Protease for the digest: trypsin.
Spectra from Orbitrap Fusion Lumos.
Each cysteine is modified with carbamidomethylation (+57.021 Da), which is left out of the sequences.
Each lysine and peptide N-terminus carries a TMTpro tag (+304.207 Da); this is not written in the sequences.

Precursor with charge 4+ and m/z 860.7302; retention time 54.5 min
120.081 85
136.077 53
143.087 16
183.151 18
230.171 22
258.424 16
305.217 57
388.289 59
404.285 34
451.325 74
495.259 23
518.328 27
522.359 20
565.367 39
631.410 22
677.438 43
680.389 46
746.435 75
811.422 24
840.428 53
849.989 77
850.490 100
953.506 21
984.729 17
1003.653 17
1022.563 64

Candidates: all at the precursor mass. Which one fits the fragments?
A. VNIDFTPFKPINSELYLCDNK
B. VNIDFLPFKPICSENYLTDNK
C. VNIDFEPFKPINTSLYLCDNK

Answer: C

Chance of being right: 99%
Explained peaks:
imm F	120.081
imm Y	136.077
tag ion	305.217
b1	404.285
y1	451.325
b2	518.328
y2	565.367
b3	631.410
y3	680.389
b4	746.435
y4	840.428
b9^2+	849.989
b9^2+ M+1	850.490
y5	953.506
b6	1022.563